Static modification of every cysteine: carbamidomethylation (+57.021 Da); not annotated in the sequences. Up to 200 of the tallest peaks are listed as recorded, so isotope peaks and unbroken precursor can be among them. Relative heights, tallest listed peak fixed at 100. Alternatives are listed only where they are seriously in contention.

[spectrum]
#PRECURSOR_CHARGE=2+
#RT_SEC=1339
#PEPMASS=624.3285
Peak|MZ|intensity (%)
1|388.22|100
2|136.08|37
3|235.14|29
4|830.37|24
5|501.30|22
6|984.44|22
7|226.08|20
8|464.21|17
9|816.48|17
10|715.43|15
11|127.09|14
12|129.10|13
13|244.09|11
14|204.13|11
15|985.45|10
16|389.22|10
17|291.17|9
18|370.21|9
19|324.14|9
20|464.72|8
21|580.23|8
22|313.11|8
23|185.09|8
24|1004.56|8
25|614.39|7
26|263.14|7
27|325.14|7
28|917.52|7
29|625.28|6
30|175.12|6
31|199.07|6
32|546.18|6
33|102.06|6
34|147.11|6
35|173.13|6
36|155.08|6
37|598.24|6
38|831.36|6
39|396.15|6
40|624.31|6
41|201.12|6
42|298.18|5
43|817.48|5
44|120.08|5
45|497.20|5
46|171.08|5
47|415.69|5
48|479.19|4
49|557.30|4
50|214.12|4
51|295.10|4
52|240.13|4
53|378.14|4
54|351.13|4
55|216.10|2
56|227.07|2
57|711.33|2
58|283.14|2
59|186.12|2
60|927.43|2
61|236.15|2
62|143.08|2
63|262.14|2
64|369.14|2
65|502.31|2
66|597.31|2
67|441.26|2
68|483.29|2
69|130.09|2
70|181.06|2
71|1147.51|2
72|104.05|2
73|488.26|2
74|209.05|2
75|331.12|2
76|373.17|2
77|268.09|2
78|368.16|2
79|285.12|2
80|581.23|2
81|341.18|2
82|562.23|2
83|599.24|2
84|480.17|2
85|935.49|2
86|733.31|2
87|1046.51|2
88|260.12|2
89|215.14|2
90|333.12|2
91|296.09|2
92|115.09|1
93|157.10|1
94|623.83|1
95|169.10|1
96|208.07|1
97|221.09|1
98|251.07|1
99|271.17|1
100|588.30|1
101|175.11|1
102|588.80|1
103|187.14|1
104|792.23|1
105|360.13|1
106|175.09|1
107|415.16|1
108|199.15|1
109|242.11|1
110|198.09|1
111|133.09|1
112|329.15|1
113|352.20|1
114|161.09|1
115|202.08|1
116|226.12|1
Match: ENSTTTLLPSGK
Reliability: 99%
Formula: C52H90N14O21 | Monoisotopic mass: 1246.6405 Da | Precursor error: +1.6 ppm | Explained intensity: 43% | Precursor neutral mass: 1246.642 Da | Residues the ladder does not order: E1-N2
Labelled peaks: y1+ at 147.11; y2+ at 204.13; y3+ at 291.17; y4+ at 388.22; y5+ at 501.30; y6+ at 614.39; y7+ at 715.43; y8+ at 816.48; y10+ at 1004.56; b2+ at 244.09; b3+ at 331.12; y1-H2O+ at 129.10; y1-NH3+ at 130.09; y2-H2O+ at 186.12; y4-H2O+ at 370.21; y5-H2O+ at 483.29; b2-H2O+ at 226.08; b2-NH3+ at 227.07; b3-H2O+ at 313.11; a1+ at 102.06; a2+ at 216.10; int. PS-CO at 157.10; int. PS at 185.09; int. TL-CO at 187.14; int. NS at 202.08; int. TL at 215.14; int. PSG at 242.11; int. LPS at 298.18; y4+ M+1 at 389.22; y5+ M+1 at 502.31

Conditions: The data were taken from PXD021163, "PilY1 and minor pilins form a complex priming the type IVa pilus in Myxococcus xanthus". Sample species: Myxococcus xanthus DK 1622. Recorded for this sample: strain: DK1622 derivative. Enzyme used for proteolysis: trypsin. Spectrometer: Q Exactive.